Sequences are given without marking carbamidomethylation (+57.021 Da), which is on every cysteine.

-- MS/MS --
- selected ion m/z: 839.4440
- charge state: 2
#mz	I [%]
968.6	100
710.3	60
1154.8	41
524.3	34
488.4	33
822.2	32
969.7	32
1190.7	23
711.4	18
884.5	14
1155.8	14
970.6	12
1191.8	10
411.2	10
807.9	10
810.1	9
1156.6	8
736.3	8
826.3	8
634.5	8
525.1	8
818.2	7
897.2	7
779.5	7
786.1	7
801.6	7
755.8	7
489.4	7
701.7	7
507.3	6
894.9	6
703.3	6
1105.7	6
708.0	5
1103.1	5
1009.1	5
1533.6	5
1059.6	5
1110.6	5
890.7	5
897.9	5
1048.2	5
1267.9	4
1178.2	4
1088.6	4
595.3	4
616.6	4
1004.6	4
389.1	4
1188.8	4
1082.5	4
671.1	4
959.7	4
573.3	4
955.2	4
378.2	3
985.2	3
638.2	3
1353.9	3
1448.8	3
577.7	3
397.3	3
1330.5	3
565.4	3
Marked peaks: y_4+ 488.4, y_9+ 968.6, y_10+ +W 1154.8, y_11+ +L 1267.9, y_11++ 634.5, y_12++ +F 708.0, y_13++ +G 736.3, b_3+ +(+43.01)-YGF 411.2, b_4+ +L 524.3, b_5+ +W 710.3, b_10+ 1190.7, b_8-H2O+ 959.7, a_6+ 779.5, y_4+ iso1 489.4, b_4+ iso1 525.1, b_5+ iso1 711.4, y_9+ iso1 969.7, y_10+ iso1 1155.8, b_10+ iso1 1191.8
Best hit: (+43.01)-YGFLWPGLNVPLMK [0.85]
Formula: C82H120N18O18S; Theoretical neutral mass: 1676.8749 Da; Explained intensity: 61%; Bonds covered: 6 of 13; From protein: Small ribosomal subunit protein uS5m (MRPS5, P82675); Position in protein: 137-150; Observed mass: 1676.873 Da

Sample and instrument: Species in the dataset: Homo sapiens and Mus musculus. Experimental condition: method: CID, ion trap MS/MS peak list (MaxQuant). Protease: trypsin. Fragment masses are of low resolution, good to about 0.5 m/z.